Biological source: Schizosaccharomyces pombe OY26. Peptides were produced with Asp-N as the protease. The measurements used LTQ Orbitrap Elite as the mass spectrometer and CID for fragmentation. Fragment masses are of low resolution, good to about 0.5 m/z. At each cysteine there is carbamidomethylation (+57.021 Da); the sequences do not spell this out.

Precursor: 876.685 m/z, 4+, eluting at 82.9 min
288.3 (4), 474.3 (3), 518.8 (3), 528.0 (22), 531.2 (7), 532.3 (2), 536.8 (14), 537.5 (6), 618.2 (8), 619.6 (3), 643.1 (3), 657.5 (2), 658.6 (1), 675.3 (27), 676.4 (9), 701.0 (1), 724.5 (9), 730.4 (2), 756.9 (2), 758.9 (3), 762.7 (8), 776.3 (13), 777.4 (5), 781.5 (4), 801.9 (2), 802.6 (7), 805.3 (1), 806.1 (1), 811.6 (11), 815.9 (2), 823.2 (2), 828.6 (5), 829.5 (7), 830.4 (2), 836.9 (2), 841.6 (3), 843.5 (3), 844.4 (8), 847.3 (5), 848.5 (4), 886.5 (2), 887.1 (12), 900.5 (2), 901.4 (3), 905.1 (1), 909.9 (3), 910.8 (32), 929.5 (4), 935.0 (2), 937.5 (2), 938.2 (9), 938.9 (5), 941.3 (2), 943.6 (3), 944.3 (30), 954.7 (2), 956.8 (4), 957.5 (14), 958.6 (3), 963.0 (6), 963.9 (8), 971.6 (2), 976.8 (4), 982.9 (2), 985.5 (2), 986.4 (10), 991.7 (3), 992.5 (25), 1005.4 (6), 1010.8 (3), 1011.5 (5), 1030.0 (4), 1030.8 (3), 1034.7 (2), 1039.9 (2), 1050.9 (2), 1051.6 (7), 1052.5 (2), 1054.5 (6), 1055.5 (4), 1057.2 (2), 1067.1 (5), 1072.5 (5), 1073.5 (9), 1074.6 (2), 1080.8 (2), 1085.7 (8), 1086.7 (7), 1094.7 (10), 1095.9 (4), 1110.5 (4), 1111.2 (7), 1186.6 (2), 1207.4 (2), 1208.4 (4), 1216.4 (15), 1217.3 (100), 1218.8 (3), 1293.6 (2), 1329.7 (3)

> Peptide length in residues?
Residues: 34.

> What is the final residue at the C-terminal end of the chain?
Arginine [R].

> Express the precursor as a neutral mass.
The neutral mass is 3502.711 Da, from (m/z − 1.00728) × 4.

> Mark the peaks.
944.3 b_27 3+; 675.3 y_7; 992.5 b_18-H2O 2+; 1216.4 b_22 2+; 536.8 y_12 2+; 776.3 y_8; 811.6 b_22 3+; 1094.7 b_20 2+; 676.4 y_7 isotope; 1085.7 b_20-H2O 2+; 762.7 b_21 3+; 618.2 y_6; 531.2 y_5; 847.3 y_9; 1072.5 y_12; 777.4 y_8 isotope; 474.3 y_4; 901.4 y_10-NH3; 532.3 y_5 isotope

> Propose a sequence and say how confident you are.
DEPVEFLGKVETHNHPTAVSPFPGAATGSGGEIR
Match confidence: high

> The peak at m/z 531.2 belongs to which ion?
m/z 531.2 is due to y_5, that is, the last 5 residues (GGEIR), charge 1+.

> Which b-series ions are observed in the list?
b20, b21, b22 and b27.

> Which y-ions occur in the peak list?
y4, y5, y6, y7, y8, y9 and y12.

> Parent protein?
Phosphoribosylformylglycinamidine synthase (ade3, O14228), residues 289 to 322.